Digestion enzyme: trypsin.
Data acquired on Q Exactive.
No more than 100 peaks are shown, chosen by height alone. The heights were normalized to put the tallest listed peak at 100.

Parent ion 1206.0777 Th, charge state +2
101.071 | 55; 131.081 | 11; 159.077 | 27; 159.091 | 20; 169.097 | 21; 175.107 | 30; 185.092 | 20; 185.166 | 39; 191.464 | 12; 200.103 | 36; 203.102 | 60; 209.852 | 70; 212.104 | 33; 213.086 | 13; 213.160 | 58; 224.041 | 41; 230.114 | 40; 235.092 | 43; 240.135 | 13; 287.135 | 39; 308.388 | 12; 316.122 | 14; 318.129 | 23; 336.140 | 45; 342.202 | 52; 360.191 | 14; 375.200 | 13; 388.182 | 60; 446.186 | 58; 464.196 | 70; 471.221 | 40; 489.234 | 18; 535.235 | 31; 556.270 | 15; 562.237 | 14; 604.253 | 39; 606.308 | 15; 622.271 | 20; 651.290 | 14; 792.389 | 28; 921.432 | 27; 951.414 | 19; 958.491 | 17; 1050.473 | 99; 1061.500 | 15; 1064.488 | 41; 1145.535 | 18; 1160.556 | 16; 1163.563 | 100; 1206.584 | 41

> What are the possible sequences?
VIEYTWEELLEEGVVSAQTTD
Confidence in the match: very high, 99%

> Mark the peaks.
101.07 imm Q, 131.08 int. SA-CO, 159.08 int. SA, 159.09 imm W, 175.11 int. TT-CO, 185.09 int. TT-H2O, 185.17 a2, 200.10 int. AQ, 203.10 int. TT, 212.10 int. QT-H2O, 213.16 b2, 230.11 int. QT, 235.09 y2, 287.14 int. SAQ, 318.13 y3-H2O, 336.14 y3, 342.20 b3, 388.18 int. SAQT, 446.19 y4-H2O, 464.20 y4, 535.24 y5, 604.25 y6-H2O, 606.31 b5, 622.27 y6, 792.39 b6, 921.43 b7, 1050.47 b8, 1145.54 b9-H2O, 1163.56 b9

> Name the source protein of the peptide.
Stage 0 sporulation protein YaaT (yaaT, P37541), residues 255 to 275.

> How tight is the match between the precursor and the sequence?
The mass error is -0.8 ppm, as the calculated m/z is 1206.0787.

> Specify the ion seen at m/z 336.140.
What appears at m/z 336.140 is y3, namely the last 3 residues (TTD), charge 1+.

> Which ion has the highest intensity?
The signal at m/z 1163.563 is annotated b9: the first 9 residues (VIEYTWEEL), charge 1+.